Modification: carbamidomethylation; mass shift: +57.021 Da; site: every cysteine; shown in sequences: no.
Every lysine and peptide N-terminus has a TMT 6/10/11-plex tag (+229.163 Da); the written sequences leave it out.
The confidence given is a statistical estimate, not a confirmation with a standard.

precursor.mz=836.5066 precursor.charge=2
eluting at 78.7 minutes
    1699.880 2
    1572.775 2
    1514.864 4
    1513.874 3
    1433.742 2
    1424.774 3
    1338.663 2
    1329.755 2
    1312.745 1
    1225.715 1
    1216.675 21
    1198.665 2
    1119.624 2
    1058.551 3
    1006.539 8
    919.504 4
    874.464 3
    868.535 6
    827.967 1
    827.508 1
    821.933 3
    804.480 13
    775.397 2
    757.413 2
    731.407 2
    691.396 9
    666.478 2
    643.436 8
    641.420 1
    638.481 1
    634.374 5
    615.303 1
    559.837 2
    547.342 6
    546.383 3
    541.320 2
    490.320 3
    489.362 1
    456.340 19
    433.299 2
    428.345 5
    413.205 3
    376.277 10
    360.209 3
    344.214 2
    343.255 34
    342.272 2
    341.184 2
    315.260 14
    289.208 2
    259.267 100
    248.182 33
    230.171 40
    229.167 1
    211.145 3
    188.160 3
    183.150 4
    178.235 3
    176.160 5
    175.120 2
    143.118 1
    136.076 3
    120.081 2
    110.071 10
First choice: LLPLSDLGSGGGK
Probability correct: 99%
Competing matches: none
Modifications: only the fixed ones
Elemental formula: C69[13C]8H132N16[15N]2O22
Calculated mass: 1670.9973 Da
Bonds covered: 12 of 12
Source protein: ATP synthase gamma chain (atpG, P37810)
Precursor neutral mass: 1670.999 Da
Order taken from the database: none
Interpreted peaks: 376.277 y1, 433.299 y2, 490.320 y3, 547.342 y4, 634.374 y5, 691.396 y6, 804.480 y7, 919.504 y8, 1006.539 y9, 1119.624 y10, 1216.675 y11, 1329.755 y12, 343.255 b1, 456.340 b2, 666.478 b4, 868.535 b6, 1198.665 y11-H2O, 1312.745 y12-NH3, 315.260 a1, 428.345 a2, 638.481 a4, 827.508 precursor-H2O++, 413.205 PLSD internal, 230.171 tag ion

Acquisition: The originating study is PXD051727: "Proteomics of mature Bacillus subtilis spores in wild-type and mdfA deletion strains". This one is from Bacillus subtilis PY79. Recorded for this sample: strain: PY79; material: mature spores; extract: high pH reversed-phase peptide fraction; fraction: 7. The digest was prepared with trypsin. The experiment used Orbitrap Fusion as its mass spectrometer.